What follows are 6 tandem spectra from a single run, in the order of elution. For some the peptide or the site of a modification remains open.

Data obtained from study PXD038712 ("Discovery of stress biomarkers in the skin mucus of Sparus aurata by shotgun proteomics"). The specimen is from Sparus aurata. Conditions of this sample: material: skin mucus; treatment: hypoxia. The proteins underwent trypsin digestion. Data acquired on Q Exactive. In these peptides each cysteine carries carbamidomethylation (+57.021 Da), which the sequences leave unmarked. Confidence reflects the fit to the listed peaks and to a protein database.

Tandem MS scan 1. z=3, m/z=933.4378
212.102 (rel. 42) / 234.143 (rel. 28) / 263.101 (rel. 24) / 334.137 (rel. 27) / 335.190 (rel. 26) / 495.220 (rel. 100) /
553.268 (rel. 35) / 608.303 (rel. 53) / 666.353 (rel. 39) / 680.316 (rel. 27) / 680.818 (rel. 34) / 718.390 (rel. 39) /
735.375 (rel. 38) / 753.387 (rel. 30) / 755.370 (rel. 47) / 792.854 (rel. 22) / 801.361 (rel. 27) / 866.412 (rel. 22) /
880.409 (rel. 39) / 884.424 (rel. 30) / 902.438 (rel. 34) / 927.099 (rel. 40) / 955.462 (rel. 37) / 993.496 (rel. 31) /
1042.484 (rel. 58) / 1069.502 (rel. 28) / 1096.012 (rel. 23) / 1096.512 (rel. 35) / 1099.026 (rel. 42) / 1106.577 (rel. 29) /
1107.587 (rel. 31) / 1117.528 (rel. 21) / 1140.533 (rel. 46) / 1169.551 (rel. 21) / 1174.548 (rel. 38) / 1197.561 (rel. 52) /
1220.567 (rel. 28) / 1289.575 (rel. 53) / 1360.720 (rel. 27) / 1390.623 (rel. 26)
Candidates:
- HTGSGILSMANAGPNTN(deam)GSQFFICTSK	high, 99%
Peak assignments: 212.102 -> int(PN), 234.143 -> y2+, 335.190 -> y3+, 495.220 -> y4+, 553.268 -> b6+, 608.303 -> y5+, 666.353 -> b7+, 735.375 -> b8-H2O+, 753.387 -> b8+, 755.370 -> y6+, 792.854 -> y14-NH3++, 801.361 -> y14++, 866.412 -> b9-H2O+, 884.424 -> b9+, 902.438 -> y7+, 955.462 -> b10+, 1069.502 -> b11+, 1117.528 -> y9+, 1140.533 -> b12+, 1174.548 -> y10+, 1197.561 -> b13+, 1289.575 -> y11+, 1390.623 -> y12+

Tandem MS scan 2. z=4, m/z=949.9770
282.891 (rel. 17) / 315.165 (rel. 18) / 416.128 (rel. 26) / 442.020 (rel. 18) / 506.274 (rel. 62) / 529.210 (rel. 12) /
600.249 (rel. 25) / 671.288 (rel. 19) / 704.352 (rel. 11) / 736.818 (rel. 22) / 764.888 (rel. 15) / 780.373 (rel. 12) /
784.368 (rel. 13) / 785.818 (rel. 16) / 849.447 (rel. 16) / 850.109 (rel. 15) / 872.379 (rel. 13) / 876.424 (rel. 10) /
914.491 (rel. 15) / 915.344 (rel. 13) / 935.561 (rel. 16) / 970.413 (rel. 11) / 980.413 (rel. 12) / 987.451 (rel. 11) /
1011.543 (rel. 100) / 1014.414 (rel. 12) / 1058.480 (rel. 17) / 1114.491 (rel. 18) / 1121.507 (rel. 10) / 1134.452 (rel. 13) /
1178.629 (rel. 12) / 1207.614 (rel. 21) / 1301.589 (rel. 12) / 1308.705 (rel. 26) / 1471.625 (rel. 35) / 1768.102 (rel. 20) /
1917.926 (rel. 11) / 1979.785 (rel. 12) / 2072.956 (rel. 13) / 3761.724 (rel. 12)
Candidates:
- LQLNKPQLPLGSSSDSDGSGSGTTCPSLPPLTADELR via the M+1 peak	low, 60%
Peak assignments: 506.274 -> y9++, 704.352 -> y6+, 914.491 -> y8+, 935.561 -> b8+, 1011.543 -> y9+, 1308.705 -> y12+

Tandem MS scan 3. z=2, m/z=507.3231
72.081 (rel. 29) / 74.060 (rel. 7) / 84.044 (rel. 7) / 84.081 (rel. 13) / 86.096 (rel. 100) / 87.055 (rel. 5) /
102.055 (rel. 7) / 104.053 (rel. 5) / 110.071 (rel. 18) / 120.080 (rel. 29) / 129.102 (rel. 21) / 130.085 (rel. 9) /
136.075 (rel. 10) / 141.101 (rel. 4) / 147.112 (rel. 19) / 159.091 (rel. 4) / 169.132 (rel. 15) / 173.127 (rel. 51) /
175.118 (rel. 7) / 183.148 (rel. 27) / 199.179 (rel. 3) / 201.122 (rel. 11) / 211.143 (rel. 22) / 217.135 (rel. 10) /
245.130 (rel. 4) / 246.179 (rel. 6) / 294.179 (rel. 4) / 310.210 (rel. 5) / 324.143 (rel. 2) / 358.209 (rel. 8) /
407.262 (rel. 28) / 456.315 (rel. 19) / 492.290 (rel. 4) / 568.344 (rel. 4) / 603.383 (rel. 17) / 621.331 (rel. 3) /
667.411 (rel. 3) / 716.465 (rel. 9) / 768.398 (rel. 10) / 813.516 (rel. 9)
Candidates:
- SLPLFPLVK	high, 99%
Peak assignments: 72.081 -> imm. V, 84.081 -> imm. K-NH3, 86.096 -> imm. L/I, 120.080 -> imm. F, 129.102 -> y1-H2O+, 130.085 -> y1-NH3+, 147.112 -> y1+, 173.127 -> a2+, 183.148 -> int(LP-CO), 201.122 -> b2+, 211.143 -> int(LP), 246.179 -> y2+, 310.210 -> int(PLV), 358.209 -> int(PLF), 407.262 -> y7++, 456.315 -> y4+, 568.344 -> int(PLFPL), 603.383 -> y5+, 667.411 -> int(PLFPLV), 716.465 -> y6+, 813.516 -> y7+

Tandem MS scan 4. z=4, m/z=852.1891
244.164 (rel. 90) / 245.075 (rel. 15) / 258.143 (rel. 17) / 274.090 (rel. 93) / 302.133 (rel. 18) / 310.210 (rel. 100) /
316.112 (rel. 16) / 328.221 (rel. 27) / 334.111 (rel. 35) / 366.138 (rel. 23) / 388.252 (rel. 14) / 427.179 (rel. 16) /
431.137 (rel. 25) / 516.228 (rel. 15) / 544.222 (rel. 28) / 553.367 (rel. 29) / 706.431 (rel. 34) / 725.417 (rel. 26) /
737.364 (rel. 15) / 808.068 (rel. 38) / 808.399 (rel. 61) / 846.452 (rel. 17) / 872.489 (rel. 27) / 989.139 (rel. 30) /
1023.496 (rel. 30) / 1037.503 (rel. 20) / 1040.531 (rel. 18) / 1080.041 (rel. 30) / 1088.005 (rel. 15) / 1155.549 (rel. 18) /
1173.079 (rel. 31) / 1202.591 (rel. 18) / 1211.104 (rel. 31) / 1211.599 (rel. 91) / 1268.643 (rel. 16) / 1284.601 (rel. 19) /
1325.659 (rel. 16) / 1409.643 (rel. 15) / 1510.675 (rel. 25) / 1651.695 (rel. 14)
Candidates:
- ITIIGEEDLPAEEIKEDLIEN(deam)GHSEEILQK	fairly high, 90%
Peak assignments: 258.143 -> y2-NH3+, 310.210 -> b3-H2O+, 316.112 -> int(GEE), 328.221 -> b3+, 388.252 -> y3+, 427.179 -> int(PAEE), 431.137 -> int(GEED), 808.068 -> y21+++, 808.399 -> y21+++ isotope, 846.452 -> y7+, 989.139 -> y26+++, 1023.496 -> y9-NH3+, 1040.531 -> y9+, 1155.549 -> y10+, 1202.591 -> y21-H2O++, 1211.599 -> y21++, 1284.601 -> y11+, 1325.659 -> y23++

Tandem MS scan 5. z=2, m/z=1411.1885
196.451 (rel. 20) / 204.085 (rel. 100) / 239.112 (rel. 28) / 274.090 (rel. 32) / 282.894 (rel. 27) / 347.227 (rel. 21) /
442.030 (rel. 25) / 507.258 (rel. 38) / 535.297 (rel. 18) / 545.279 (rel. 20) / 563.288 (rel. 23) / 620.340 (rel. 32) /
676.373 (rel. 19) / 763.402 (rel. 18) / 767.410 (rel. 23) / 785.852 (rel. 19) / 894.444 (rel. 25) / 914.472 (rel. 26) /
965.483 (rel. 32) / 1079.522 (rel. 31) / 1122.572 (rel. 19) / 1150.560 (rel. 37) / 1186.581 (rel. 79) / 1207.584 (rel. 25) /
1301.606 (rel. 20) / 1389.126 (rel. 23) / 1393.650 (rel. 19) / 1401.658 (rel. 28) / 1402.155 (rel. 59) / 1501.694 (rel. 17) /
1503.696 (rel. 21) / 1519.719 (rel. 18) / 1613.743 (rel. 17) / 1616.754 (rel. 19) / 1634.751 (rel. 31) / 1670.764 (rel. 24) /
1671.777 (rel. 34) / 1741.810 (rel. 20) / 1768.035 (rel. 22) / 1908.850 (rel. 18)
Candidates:
- HTGPGILSMANAGPNTN(deam)GSQFFLCTVK via the M+1 peak	fairly high, 90%
Peak assignments: 239.112 -> b2+, 347.227 -> y3+, 507.258 -> y4+, 535.297 -> a6+, 545.279 -> b6-H2O+, 563.288 -> b6+, 620.340 -> y5+, 676.373 -> b7+, 763.402 -> b8+, 767.410 -> y6+, 894.444 -> b9+, 914.472 -> y7+, 965.483 -> b10+, 1079.522 -> b11+, 1122.572 -> a12+, 1150.560 -> b12+, 1186.581 -> y10+, 1207.584 -> b13+, 1301.606 -> y11+, 1401.658 -> precursor-H2O++, 1402.155 -> precursor-NH3++, 1501.694 -> b16-H2O+, 1519.719 -> b16+, 1613.743 -> y14+, 1616.754 -> b17-H2O+, 1634.751 -> b17+, 1670.764 -> y15+, 1671.777 -> y15+ isotope, 1741.810 -> y16+

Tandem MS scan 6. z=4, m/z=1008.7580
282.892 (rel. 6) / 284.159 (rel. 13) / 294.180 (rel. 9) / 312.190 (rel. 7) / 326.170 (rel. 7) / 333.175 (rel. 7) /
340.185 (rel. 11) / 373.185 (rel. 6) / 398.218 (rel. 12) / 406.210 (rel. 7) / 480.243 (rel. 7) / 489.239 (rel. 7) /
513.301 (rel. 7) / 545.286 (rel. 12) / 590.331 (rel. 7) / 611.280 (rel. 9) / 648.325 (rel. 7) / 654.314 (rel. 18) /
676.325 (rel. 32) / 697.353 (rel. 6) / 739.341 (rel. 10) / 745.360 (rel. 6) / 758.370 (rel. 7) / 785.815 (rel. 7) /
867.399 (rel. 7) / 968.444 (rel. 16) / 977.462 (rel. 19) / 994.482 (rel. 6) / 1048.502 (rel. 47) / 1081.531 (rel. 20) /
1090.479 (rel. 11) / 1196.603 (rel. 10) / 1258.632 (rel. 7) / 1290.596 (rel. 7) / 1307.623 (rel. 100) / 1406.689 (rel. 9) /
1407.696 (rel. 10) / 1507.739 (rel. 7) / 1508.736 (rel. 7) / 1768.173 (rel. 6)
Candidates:
- LHFFMPGFAPLTSRGSQQYRSLTVPELTQQMFDAK via the M+3 peak	low, 50%
- LHFFMPGFAPLTSRGSQQ(deam)YRSLTVPELTQQMFDAK via the M+2 peak	very low, 20%
- LHFFMPGFAPLTSRGSQ(deam)QYRSLTVPELTQQMFDAK via the M+2 peak	very low, 20%
Peak assignments for the leading candidate: 294.180 -> int(PLT-H2O), 312.190 -> int(PLT), 326.170 -> int(VPE), 333.175 -> y3+, 340.185 -> int(PEL), 373.185 -> int(PGFA), 398.218 -> b3+, 480.243 -> y4+, 489.239 -> b8++, 545.286 -> b4+, 611.280 -> y5+, 648.325 -> a5+, 654.314 -> y11++, 676.325 -> b5+, 697.353 -> int(PELTQQ), 739.341 -> y6+, 745.360 -> y13-H2O++, 867.399 -> y7+, 968.444 -> y8+, 977.462 -> b8+, 1048.502 -> b9+, 1081.531 -> y9+, 1258.632 -> b11+, 1290.596 -> y11-NH3+, 1307.623 -> y11+, 1406.689 -> y12+, 1407.696 -> y12+ isotope, 1507.739 -> y13+, 1508.736 -> y13+ isotope